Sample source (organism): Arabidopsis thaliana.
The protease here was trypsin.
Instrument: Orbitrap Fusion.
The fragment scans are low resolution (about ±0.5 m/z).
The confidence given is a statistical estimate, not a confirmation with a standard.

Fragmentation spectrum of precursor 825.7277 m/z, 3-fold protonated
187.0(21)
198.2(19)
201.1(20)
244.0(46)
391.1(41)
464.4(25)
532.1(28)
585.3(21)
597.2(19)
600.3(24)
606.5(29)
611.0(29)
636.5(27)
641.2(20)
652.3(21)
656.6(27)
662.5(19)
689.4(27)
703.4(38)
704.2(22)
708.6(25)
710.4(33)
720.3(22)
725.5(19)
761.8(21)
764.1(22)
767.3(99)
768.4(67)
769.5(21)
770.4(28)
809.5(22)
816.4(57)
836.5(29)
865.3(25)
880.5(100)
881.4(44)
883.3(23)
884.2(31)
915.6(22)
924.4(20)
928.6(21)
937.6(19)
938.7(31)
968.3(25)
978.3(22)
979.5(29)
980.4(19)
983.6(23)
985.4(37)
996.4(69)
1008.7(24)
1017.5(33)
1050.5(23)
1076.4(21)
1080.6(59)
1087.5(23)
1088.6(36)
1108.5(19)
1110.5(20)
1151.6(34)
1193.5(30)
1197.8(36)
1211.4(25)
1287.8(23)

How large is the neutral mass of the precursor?
2474.161 Da; that is (m/z − 1.00728) times 3.

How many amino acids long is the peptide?
22 residues long.

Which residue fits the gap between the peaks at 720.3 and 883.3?
Spacing 163.0 -> tyrosine (Y), residue mass 163.1.

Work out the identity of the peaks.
{"710.4": "y6", "767.3": "y7 +G", "880.5": "y8 +L", "979.5": "y9 +V", "1080.6": "y10 +T", "1151.6": "y11 +A", "244.0": "b2 +DQ", "391.1": "b3 +M(+15.99)", "720.3": "b6 +IDT", "883.3": "b7 +Y", "996.4": "b8 +L", "1110.5": "b9 +N", "1211.4": "b10 +T", "865.3": "b7-H2O", "1193.5": "b10-H2O", "689.4": "b12-H2O^2+", "881.4": "y8 M+1", "980.4": "y9 M+1"}

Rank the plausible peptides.
DQM(+15.99)IDTYLNTLATVLGSM(+15.99)EEAK (very strong)

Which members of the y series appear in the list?
y6, y7, y8, y9, y10 and y11.

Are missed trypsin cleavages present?
No site was missed.

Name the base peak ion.
For m/z 880.5, the assignment is y8: the last 8 residues (LGSMEEAK), charge 1+.